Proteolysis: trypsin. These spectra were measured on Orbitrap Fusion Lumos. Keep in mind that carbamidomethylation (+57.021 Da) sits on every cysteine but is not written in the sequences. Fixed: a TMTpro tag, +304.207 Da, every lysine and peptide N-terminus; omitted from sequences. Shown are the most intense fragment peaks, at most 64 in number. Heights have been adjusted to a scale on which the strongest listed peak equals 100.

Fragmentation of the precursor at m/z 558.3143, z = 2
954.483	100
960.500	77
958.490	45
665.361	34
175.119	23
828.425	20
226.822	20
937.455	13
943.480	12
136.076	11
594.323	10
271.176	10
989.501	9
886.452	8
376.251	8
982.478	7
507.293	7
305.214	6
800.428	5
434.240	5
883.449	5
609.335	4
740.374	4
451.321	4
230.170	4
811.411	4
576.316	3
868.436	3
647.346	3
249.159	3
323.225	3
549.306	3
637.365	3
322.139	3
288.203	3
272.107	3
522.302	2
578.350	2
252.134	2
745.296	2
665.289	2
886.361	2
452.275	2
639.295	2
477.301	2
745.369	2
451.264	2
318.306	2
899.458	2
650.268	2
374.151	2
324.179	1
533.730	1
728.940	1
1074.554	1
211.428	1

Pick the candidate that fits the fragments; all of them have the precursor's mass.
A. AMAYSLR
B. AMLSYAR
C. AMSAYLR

Selected: C, AMSAYLR. How many b and y ions does each candidate match? 7 for A, 5 for B and 11 for C.

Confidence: firm
Matched peaks: y1 at 175.119, y2 at 288.203, y3 at 451.264, y4 at 522.302, y5 at 609.335, y6 at 740.374, b1 at 376.251, b2 at 507.293, b3 at 594.323, b4 at 665.361, b5 at 828.425, y2-NH3 at 271.176, y3-NH3 at 434.240, b3-H2O at 576.316, b4-H2O at 647.346, a4 at 637.365, a5 at 800.428, p-H2O^2 at 549.306, int(SAY) at 322.139, imm. Y at 136.076, whole tag at 305.214